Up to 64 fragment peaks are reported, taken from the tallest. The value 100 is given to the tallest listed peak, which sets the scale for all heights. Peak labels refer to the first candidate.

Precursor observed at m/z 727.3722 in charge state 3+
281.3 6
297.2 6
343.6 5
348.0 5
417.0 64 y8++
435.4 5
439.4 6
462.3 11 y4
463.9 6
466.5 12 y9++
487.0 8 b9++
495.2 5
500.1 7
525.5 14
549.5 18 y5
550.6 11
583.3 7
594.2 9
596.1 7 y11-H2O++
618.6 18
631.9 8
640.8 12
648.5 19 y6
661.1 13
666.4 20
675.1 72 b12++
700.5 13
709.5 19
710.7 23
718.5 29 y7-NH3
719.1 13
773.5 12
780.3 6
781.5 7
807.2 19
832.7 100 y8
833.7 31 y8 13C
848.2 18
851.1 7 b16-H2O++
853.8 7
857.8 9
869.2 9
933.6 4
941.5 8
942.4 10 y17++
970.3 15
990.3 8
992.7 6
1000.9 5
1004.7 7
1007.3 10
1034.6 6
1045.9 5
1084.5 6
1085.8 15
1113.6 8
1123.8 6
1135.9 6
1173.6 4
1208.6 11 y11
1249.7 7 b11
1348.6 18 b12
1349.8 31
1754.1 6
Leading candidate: LLADGVC(+57.02)DKYNVPSVSSISR
Assignment confidence: good, 90%
Chemical formula: C93H154N26O32S; Precursor mass error: +0.2 ppm; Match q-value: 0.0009; Neutral mass: 2179.095 Da

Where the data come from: Organism: Homo sapiens. The sample: strain: MCF-7; material: cells; extract: immunoprecipitate, in-gel trypsin digest. Protease for the digest: trypsin. Fragment m/z values are accurate only to about 0.5.